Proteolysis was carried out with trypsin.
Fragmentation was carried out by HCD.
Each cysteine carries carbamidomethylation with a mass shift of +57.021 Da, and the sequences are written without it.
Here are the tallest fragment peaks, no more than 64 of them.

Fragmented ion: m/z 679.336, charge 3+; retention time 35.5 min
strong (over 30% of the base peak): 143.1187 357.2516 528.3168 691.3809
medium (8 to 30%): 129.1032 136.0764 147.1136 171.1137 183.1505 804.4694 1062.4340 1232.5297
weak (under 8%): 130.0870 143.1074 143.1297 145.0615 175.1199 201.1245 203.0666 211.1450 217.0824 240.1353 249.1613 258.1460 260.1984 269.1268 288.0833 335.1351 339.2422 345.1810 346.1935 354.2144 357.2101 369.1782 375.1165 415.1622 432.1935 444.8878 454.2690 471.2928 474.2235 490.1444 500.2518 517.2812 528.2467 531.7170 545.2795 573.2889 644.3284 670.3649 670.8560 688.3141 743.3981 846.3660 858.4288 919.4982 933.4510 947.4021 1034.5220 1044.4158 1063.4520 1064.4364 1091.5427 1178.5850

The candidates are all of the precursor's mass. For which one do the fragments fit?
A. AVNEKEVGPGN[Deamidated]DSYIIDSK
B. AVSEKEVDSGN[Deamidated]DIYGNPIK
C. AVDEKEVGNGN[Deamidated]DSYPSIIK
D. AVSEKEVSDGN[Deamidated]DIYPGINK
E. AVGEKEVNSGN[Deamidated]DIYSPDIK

Choice B (AVSEKEVDSGN[Deamidated]DIYGNPIK). The b and y ion matches total 4 for A, 19 for B, 4 for C, 14 for D and 4 for E.

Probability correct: 0.99
Fragment assignments:
y1	147.1136
y2	260.1984
y3	357.2516
y4	471.2928
y5	528.3168
y6	691.3809
y6^2+	346.1935
y7	804.4694
y8	919.4982
y9	1034.5220
y10	1091.5427
y11	1178.5850
y17^2+	933.4510
b2	171.1137
b3	258.1460
b6	644.3284
b7	743.3981
b8	858.4288
b12	1232.5297
y1-H2O	129.1032
y1-NH3	130.0870
y3-H2O	339.2422
y4-NH3	454.2690
b3-H2O	240.1353
b4-H2O	369.1782
a2	143.1187
internal SG	145.0615
internal PI-CO	183.1505
internal DS	203.0666
internal PI	211.1450
internal SE	217.0824
internal GNP	269.1268
internal GN[Deamidated]D	288.0833
internal YGN	335.1351
internal SEK	345.1810
internal DSGN[Deamidated]	375.1165
internal YGNP	432.1935
internal SEKE	474.2235
immonium Y	136.0764